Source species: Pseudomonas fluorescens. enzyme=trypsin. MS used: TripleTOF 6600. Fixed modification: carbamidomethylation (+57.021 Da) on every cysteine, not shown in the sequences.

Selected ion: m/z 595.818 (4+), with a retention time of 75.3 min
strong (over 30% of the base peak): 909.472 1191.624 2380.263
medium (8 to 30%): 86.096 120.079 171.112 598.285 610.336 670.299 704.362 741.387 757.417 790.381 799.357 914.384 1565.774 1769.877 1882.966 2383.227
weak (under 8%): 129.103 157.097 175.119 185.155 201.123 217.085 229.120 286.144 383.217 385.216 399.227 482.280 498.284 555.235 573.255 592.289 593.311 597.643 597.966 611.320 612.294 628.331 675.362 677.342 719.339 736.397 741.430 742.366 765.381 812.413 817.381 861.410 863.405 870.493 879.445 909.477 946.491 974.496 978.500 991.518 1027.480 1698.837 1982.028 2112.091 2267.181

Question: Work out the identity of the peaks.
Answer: 175.12 (y1); 383.22 (y3); 482.28 (y4); 610.34 (y5); 741.39 (y6); 812.41 (y7); 909.47 (y8); 1698.84 (y15); 1769.88 (y16); 1882.97 (y17); 628.33 (y17+++); 1982.03 (y18); 991.52 (y18++); 704.36 (y19+++); 2267.18 (y21); 171.11 (b2); 399.23 (b4); 498.28 (b5); 736.40 (b14++); 593.31 (y5-NH3); 86.10 (Imm-L/I)

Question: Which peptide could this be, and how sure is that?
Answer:
- LGVEVIAVDRYANAPAMQVAHR (99%)

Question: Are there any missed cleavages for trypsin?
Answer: The count is 1, after R10.

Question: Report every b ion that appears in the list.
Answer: b2, b4, b5 and b14.

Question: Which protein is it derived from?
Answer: Formate-dependent phosphoribosylglycinamide formyltransferase (purT, Q3KHJ9), residues 34 to 55.

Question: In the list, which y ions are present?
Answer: y1, y3, y4, y5, y6, y7, y8, y15, y16, y17, y18, y19 and y21.